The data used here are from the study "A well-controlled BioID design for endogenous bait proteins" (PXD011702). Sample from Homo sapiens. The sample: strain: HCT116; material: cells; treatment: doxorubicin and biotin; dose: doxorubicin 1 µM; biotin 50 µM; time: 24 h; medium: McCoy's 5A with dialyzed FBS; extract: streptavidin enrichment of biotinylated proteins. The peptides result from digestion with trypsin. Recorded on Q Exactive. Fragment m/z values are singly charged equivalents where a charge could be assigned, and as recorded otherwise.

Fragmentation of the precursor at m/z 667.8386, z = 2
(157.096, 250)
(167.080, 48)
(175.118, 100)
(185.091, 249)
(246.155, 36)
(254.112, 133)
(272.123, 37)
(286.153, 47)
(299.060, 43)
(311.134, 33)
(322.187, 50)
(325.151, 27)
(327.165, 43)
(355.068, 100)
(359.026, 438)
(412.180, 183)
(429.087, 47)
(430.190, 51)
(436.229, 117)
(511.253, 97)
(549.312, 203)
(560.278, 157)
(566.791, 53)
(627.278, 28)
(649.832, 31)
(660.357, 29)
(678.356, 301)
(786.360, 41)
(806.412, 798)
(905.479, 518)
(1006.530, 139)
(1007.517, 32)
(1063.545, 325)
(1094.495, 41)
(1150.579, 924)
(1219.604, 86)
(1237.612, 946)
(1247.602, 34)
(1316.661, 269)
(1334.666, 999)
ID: PSSGTVQELNFR (confidence 99%)
Modifications: none; Formula: C57H91N17O20; Calculated mass: 1333.6626 Da; Mass error: +0.0 ppm; Intensity explained: 83%; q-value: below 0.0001; Observed mass: 1333.663 Da; Residues the ladder does not order: none
Peak identities: 157.096 [a2]; 167.080 [b2-H2O]; 175.118 [y1]; 185.091 [b2]; 254.112 [b3-H2O]; 272.123 [b3]; 311.134 [b4-H2O]; 322.187 [y2]; 412.180 [b5-H2O]; 430.190 [b5]; 436.229 [y3]; 511.253 [b6-H2O]; 549.312 [y4]; 566.791 [y10-H2O 2+]; 678.356 [y5]; 786.360 [b8]; 806.412 [y6]; 905.479 [y7]; 1006.530 [y8]; 1063.545 [y9]; 1150.579 [y10]; 1219.604 [y11-H2O]; 1237.612 [y11]; 1334.666 [precursor]